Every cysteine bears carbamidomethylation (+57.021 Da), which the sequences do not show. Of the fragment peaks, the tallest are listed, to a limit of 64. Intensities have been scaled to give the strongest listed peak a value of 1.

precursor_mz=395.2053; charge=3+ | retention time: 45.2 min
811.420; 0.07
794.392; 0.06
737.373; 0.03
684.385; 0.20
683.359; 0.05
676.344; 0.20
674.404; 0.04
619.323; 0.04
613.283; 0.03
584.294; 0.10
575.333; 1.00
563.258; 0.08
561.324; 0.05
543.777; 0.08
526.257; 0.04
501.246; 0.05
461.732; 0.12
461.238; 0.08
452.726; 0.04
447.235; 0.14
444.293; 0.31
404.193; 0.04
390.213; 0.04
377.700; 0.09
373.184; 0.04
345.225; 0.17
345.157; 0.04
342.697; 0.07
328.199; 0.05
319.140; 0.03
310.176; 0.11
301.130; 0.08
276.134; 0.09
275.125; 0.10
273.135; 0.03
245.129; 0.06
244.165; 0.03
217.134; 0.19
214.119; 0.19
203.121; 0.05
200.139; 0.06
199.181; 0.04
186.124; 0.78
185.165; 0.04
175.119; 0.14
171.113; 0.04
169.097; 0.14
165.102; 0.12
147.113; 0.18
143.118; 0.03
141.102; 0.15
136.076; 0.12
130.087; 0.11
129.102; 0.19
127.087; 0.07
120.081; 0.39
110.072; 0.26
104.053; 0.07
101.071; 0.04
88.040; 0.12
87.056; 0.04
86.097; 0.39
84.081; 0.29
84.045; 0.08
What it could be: {"PFQQVHHYK": "99%"}
Chemical formula: C56H78N16O13
Matched intensity: 34%
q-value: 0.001
Taxon: Segatella baroniae
Residues the ladder does not order: none
Peak identities:
84.045  immonium Q-17
84.081  immonium K-17
101.071  immonium Q
110.072  immonium H
120.081  immonium F
129.102  y_1-18
130.087  y_1-17
136.076  immonium Y
147.113  y_1
217.134  a_2
245.129  b_2
310.176  y_2
373.184  b_3
404.193  int FQQ
447.235  y_3
461.732  y_7-17(2+)
501.246  b_4
543.777  y_8(2+)
584.294  y_4
683.359  y_5
737.373  b_6
794.392  y_6-17
811.420  y_6

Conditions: The sample was prepared from Segatella baroniae B14. Proteolysis: trypsin. Instrument: Q Exactive HF, HCD.